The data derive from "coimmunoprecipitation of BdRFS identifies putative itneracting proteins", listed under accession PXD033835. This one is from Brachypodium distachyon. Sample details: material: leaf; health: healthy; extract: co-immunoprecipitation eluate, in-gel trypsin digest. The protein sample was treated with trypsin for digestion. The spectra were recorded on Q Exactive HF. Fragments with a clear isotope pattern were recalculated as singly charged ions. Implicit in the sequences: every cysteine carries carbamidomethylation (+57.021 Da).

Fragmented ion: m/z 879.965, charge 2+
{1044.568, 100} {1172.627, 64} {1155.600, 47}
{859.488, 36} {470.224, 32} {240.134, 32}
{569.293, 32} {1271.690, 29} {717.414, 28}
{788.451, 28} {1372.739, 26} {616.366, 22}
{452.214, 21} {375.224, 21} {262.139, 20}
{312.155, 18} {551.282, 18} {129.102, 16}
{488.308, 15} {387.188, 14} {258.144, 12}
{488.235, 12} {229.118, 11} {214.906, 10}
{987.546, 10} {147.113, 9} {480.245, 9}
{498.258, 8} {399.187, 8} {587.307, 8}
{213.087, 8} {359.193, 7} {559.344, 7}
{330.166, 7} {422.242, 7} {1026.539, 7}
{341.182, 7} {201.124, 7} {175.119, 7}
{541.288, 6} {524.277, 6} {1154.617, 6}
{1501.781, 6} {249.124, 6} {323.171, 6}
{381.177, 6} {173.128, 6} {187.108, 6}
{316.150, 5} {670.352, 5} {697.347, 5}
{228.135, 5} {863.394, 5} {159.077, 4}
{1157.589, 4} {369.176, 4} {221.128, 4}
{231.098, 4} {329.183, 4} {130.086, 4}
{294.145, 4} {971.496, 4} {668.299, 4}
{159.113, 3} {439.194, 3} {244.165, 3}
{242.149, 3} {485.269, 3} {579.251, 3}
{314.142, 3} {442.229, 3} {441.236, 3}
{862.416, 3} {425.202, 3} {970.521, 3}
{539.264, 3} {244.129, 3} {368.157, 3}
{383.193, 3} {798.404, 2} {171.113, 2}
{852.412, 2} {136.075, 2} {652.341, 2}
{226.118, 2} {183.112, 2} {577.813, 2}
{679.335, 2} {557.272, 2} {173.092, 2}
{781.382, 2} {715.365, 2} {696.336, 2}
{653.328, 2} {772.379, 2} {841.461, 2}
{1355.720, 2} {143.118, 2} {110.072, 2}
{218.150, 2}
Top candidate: ASVETVQGQAATGALLDK - 0.99
Mods: none; Molecular formula: C74H127N21O28; Calculated mass: 1757.9159 Da; Matched intensity: 77%; Protein's organism: Brachypodium distachyon; Observed mass: 1757.915 Da; Order taken from the database: A1-S2
Identified fragments:
129.10	y(1)-H2O+
130.09	y(1)-NH3+
147.11	y(1)+
159.08	b(2)+
159.11	internal SV-CO
173.09	internal AT
173.13	internal TV-CO
183.11	internal TV-H2O
187.11	internal SV
201.12	internal TV
213.09	internal ET-H2O
228.14	internal VQ
229.12	internal VE
231.10	internal ET
240.13	b(3)-H2O+
242.15	internal GAL
244.13	y(2)-H2O+
258.14	b(3)+
262.14	y(2)+
312.16	internal VET-H2O
316.15	internal SVE
329.18	internal TVQ
330.17	internal VET
359.19	a(4)+
369.18	b(4)-H2O+
375.22	y(3)+
387.19	b(4)+
470.22	b(5)-H2O+
485.27	y(10)-H2O++
488.24	b(5)+
488.31	y(4)+
559.34	y(5)+
569.29	b(6)-H2O+
577.81	y(12)-H2O++
587.31	b(6)+
616.37	y(6)+
697.35	b(7)-H2O+
715.37	b(7)+
717.41	y(7)+
772.38	b(8)+
788.45	y(8)+
859.49	y(9)+
970.52	y(10)-NH3+
987.55	y(10)+
1044.57	y(11)+
1154.62	y(12)-H2O+
1155.60	y(12)-NH3+
1172.63	y(12)+
1271.69	y(13)+
1355.72	y(14)-NH3+
1372.74	y(14)+
1501.78	y(15)+